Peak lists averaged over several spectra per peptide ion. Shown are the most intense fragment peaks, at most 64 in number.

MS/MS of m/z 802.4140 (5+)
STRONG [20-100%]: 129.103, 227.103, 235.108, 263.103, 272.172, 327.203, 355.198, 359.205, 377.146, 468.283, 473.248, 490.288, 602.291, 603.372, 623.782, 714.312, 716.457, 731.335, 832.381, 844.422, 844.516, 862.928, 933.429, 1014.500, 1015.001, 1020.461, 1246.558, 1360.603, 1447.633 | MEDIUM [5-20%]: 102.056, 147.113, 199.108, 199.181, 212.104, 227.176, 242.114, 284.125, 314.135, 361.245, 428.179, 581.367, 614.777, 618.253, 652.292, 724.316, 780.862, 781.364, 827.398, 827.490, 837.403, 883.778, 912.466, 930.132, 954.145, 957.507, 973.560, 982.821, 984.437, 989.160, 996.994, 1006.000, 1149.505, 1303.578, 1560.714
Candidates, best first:
1. VKESLEQRPDVEQADVSVTEAHVTGTASAEQLIETIK (90%)
Mods: none
Molecular formula: C170H283N47O64
Share of listed intensity explained: 15%
Bonds covered: 9 of 36
Order not fixed by the main ion series: V1-D15, S17-A29, T35-I36
Peak annotations: 102.056 (immonium E) | 129.103 (y1-H2O) | 147.113 (y1) | 361.245 (y3) | 490.288 (y4) | 603.372 (y5) | 716.457 (y6) | 827.490 (y7-NH3) | 844.516 (y7) | 862.928 (b15++) | 912.466 (b16++) | 973.560 (y8) | 996.994 (b18-NH3++)

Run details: The sample was prepared from Escherichia coli. Fragmentation was done with HCD.